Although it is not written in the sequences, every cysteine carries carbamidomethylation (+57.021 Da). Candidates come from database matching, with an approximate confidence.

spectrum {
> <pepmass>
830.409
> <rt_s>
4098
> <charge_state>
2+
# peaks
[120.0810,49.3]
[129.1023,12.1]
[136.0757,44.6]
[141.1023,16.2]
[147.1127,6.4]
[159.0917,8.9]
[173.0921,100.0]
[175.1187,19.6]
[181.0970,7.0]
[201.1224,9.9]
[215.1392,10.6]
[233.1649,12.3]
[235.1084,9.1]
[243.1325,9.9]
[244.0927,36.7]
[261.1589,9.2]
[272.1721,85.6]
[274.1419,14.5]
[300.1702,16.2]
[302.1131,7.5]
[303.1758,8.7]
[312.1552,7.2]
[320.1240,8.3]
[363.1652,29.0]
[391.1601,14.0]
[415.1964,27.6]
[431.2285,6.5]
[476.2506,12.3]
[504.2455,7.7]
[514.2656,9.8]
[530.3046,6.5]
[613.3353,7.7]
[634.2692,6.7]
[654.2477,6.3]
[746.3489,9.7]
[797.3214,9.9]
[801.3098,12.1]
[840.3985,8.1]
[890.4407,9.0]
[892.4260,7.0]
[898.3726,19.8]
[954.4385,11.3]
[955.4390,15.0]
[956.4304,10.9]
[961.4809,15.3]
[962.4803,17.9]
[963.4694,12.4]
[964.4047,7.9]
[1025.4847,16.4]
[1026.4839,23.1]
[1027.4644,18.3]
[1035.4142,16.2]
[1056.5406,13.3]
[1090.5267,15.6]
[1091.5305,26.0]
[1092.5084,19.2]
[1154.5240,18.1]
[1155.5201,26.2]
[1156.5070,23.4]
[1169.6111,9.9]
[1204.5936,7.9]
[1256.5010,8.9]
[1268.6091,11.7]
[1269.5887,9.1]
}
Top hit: IWDVVEKADIGCTPG
Certainty: 0.99
Modifications: only the fixed ones | Intensity explained: 27% | Bonds covered: 8 of 14 | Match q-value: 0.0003 | Termini: one end was not made by the enzyme
Fragment annotation: 159.0917 Imm-W; 173.0921 y2; 272.1721 a2; 274.1419 y3; 300.1702 b2; 415.1964 b3; 514.2656 b4; 613.3353 b5; 1056.5406 b9; 1169.6111 b10

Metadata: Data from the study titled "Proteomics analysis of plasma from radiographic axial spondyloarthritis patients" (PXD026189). Organism: Homo sapiens. Experimental condition: material: depleted plasma; treatment: adalimumab; clinical group: axial spondyloarthritis, responder. For digestion, trypsin was used. Mass spectrometer used: Q Exactive HF.